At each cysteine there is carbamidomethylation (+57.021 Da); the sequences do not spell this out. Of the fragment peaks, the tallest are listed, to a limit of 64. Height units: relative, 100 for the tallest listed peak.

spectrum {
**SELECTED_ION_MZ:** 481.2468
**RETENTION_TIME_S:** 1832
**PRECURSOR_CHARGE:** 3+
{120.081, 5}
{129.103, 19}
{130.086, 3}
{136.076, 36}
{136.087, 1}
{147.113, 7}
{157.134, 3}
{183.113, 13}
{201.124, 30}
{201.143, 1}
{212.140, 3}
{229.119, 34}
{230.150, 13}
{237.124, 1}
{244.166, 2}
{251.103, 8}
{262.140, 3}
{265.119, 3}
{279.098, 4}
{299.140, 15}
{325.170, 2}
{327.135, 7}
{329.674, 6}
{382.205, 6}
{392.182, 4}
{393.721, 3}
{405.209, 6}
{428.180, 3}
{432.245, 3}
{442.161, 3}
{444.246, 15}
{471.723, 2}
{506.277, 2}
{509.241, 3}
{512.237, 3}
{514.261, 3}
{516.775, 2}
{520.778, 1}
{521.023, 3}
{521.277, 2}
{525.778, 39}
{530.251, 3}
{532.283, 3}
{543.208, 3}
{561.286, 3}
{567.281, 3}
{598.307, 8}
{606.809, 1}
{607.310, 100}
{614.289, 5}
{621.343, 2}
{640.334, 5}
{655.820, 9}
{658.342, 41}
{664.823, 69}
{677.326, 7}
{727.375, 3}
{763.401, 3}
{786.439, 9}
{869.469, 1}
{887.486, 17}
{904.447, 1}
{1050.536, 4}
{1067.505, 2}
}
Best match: LDYYTKPQ[Deamidated]GLDK
Match confidence: very high
Mods: deamidation on Q8
Chemical formula: C66H100N14O22
Monoisotopic mass: 1440.7137 Da
Share of listed intensity explained: 86%
Protein match: Ankyrin repeat and MYND domain-containing protein 2 (ANKMY2, Q8IV38)
Observed mass: 1440.719 Da
Order taken from the database: none
Assignments: 129.103 (y1-H2O); 130.086 (y1-NH3); 136.076 (imm Y); 147.113 (y1); 201.124 (a2); 212.140 (TK-H2O internal); 229.119 (b2); 230.150 (TK internal); 237.124 (YT-CO internal); 251.103 (DY-CO internal); 262.140 (y2); 265.119 (YT internal); 279.098 (DY internal); 299.140 (YY-CO internal); 327.135 (YY internal); 329.674 (y6^2+); 392.182 (b3); 393.721 (y7^2+); 405.209 (y10^3+); 428.180 (YYT internal); 432.245 (y4); 442.161 (DYY internal); 444.246 (y8^2+); 512.237 (PQ[Deamidated]GLD internal); 516.775 (y9-H2O^2+); 525.778 (y9^2+); 543.208 (DYYT internal); 561.286 (y5); 598.307 (y10-H2O^2+); 607.310 (y10^2+); 640.334 (y6-H2O); 655.820 (y11-H2O^2+); 658.342 (y6); 664.823 (y11^2+); 786.439 (y7); 869.469 (y8-H2O); 887.486 (y8); 1067.505 (b9)

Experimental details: Species: Homo sapiens. Digestion was done with trypsin. Fragmentation was carried out by HCD.